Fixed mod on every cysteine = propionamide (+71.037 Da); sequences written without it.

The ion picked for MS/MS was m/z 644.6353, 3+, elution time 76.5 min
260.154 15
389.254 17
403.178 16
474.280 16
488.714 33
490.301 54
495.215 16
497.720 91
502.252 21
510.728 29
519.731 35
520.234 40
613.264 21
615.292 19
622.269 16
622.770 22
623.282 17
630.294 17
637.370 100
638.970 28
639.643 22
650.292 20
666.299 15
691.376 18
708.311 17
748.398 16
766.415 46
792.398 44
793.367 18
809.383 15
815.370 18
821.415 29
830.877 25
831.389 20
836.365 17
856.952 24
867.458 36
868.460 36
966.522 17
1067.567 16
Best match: unknown
Precursor neutral mass: 1930.884 Da

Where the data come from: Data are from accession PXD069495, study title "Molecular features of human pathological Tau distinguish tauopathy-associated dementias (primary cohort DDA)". The sample is from Homo sapiens. Sample conditions: material: cerebral cortex; clinical group: chronic traumatic encephalopathy; extract: sarkosyl-insoluble fraction. The digest was prepared with trypsin. Note that the instrument was timsTOF Pro.